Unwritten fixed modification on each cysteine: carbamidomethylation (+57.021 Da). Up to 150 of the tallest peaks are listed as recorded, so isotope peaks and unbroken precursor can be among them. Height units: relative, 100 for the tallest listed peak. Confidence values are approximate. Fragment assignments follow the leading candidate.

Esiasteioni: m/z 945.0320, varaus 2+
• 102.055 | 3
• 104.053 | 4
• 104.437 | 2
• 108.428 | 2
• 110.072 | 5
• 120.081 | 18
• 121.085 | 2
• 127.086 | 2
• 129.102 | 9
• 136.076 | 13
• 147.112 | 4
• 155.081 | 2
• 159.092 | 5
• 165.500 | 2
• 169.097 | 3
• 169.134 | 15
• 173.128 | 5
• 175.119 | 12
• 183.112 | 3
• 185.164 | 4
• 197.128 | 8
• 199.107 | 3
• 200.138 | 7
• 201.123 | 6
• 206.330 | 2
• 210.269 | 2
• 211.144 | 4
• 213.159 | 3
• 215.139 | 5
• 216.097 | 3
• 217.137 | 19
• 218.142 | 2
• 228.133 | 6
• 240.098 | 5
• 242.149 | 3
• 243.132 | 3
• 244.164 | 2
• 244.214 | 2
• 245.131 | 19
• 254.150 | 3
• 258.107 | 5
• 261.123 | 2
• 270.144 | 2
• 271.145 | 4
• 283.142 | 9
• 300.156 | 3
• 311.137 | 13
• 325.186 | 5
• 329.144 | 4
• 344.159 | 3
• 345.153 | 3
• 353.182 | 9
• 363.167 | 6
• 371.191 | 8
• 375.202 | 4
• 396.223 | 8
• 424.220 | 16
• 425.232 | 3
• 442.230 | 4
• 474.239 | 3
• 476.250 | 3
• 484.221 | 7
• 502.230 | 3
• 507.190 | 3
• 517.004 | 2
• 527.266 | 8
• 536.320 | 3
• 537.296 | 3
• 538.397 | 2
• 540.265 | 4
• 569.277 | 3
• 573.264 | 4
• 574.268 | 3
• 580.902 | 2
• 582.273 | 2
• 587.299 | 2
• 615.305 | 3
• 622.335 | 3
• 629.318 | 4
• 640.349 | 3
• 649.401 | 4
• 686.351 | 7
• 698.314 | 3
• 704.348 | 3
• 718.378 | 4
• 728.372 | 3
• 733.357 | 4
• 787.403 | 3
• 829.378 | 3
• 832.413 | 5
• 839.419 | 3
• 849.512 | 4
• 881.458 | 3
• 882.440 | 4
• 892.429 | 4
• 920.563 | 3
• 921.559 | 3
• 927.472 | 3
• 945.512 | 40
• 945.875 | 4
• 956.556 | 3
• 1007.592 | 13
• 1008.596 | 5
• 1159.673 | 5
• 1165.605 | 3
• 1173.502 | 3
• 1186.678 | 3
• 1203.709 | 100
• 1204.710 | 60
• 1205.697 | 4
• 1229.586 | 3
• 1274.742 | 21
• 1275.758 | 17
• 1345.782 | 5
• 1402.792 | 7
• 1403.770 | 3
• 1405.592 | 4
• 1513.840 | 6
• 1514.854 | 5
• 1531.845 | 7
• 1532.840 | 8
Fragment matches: y1 +R = 175.12; y4 +TFL = 536.32; y5 +L = 649.40; y7 +TV = 849.51; y8 +A = 920.56; y9 +S = 1007.59; y11 +PV = 1203.71; y12 +A = 1274.74; y13 +A = 1345.78; y14 +G = 1402.79; y15 +T(fo) = 1531.85; b2 +LM = 245.13; b7 = 686.35; y11-NH3 = 1186.68; y15-H2O = 1513.84; a2 = 217.14; int AP = 169.10; int PV-CO = 169.13; int TV-CO = 173.13; int TV-H2O = 183.11; int VL-CO = 185.16; int PV = 197.13; int TV = 201.12; int VL = 213.16; int LT = 215.14; int T(fo)GA-H2O = 240.10; int IT(fo) = 243.13; int T(fo)GA = 258.11; int IT(fo)G = 300.16; int T(fo)GAA = 329.14; int IT(fo)GA = 371.19; imm. M = 104.05; imm. F = 120.08; imm. F isotope = 121.09; a2 isotope = 218.14; y8 isotope = 921.56; y9 isotope = 1008.60; y11 isotope = 1204.71; y15-H2O isotope = 1514.85; y15 isotope = 1532.84
First choice: LMIT(fo)GAAPVSATVLTFLR (90%)
PTMs: formylation on T4
Intensity explained: 53%
Cleavages seen: 12 of 17
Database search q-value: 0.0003
Protein match: Long-chain-fatty-acid--CoA ligase 1 (Acsl1, P41216)
Position in protein: 431-448
Organism: Mus musculus
Precursor neutral mass: 1888.049 Da

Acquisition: The sample analysed here came from Mus musculus. Recorded for this sample: genotype: wild type; material: heart; extract: integral membrane fraction (carbonate-extracted); time: adult. Enzyme used for proteolysis: trypsin.